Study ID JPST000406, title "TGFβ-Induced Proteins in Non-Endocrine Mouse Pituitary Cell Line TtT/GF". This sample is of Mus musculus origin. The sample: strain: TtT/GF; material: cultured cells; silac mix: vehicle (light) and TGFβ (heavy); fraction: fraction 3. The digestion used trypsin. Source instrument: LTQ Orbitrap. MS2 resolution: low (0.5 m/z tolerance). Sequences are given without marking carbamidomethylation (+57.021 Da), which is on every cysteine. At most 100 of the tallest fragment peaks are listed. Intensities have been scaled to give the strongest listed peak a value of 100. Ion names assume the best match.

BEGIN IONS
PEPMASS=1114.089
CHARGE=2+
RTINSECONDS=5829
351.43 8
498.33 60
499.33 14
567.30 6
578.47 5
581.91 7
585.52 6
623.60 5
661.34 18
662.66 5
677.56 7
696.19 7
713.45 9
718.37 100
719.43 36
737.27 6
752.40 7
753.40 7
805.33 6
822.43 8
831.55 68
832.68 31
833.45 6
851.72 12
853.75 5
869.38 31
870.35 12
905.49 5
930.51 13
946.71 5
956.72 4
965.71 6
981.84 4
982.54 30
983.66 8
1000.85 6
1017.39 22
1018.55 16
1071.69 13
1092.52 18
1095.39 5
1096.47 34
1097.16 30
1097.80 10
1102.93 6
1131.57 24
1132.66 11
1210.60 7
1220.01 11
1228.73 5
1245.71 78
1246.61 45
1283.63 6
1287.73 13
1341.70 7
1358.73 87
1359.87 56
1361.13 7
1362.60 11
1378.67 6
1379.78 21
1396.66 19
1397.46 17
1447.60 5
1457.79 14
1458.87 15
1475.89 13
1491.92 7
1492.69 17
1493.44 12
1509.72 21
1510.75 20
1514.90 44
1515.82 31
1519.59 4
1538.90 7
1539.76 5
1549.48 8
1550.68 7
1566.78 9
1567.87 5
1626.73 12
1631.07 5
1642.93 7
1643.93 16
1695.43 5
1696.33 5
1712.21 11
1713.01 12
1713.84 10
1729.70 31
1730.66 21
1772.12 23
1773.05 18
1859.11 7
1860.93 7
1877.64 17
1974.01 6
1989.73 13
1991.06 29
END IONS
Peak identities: 498.33 y4 | 661.34 y5 | 718.37 y6 | 831.55 y7 | 930.51 y8 | 1131.57 y10 | 1245.71 y11 | 1358.73 y12 | 1457.79 y13 | 1514.90 y14 | 1642.93 y15 | 713.45 b7 | 869.38 b9 | 982.54 b10 | 1096.47 b11 | 1210.60 b12 | 1396.66 b14 | 1509.72 b15 | 1566.78 b16 | 1729.70 b17 | 1228.73 y11-NH3 | 1341.70 y12-NH3 | 567.30 b6-H2O | 696.19 b7-NH3 | 752.40 b8-H2O | 753.40 b8-NH3 | 1378.67 b14-H2O | 1492.69 b15-NH3 | 499.33 y4 13C | 719.43 y6 13C | 832.68 y7 13C | 870.35 b9 13C | 983.66 b10 13C | 1132.66 y10 13C | 1246.61 y11 13C | 1359.87 y12 13C | 1458.87 y13 13C | 1510.75 b15 13C | 1515.82 y14 13C | 1567.87 b16 13C | 1730.66 b17 13C
Top hit: LGDAVEQGVINNSVLGYFIGR[Label:13C(6)]
Probability: 99%
Calculated monoisotopic mass: 2226.1740 Da; Explained intensity: 65%; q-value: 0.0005; Protein: Glycine--tRNA ligase (Gars1, Q9CZD3); Location: 382-402; Protein's organism: Mus musculus; Neutral mass: 2226.163 Da; Order not fixed by the main ion series: L1-E6, F18-R21